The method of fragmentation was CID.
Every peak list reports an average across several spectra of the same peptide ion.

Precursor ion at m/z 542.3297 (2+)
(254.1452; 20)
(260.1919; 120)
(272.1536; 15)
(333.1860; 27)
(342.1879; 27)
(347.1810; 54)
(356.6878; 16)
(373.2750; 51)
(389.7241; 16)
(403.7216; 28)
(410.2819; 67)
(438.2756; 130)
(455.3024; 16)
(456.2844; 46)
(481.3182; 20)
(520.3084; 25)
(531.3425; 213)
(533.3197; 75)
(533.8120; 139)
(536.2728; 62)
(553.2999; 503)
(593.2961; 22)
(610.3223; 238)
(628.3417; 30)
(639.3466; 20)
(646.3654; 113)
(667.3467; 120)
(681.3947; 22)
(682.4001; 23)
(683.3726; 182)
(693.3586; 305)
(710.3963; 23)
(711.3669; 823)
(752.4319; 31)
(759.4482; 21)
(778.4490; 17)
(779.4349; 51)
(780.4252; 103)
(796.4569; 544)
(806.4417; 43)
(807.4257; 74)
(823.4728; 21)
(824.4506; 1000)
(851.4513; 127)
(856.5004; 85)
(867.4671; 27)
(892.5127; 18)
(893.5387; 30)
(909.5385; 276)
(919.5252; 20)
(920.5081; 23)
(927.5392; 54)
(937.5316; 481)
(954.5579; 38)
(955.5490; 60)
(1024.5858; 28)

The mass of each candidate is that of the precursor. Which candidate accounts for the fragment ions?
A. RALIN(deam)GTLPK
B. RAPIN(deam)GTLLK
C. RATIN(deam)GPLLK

Result: B, RAPIN(deam)GTLLK. Compare the matched b and y ions: 3 for A, 13 for B and 7 for C.

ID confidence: firm, 99%
Identified fragments:
824.4506  b8+
711.3669  b7+
796.4569  a8+
553.2999  b5+
937.5316  b9+
693.3586  b7-H2O+
909.5385  a9+
610.3223  b6+
531.3425  y5+
683.3726  a7+
533.8120  precursor-NH3++
438.2756  b4+
260.1919  y2+
646.3654  y6+
856.5004  y8+
533.3197  precursor-H2O++
807.4257  b8-NH3+
410.2819  a4+
536.2728  b5-NH3+
347.1810  b7-H2O++
927.5392  y9+
373.2750  y3+
806.4417  b8-H2O+
403.7216  b8-H2O++
920.5081  b9-NH3+
593.2961  b6-NH3+
759.4482  y7+
919.5252  b9-H2O+
254.1452  int(GTL-H2O)
272.1536  int(GTL)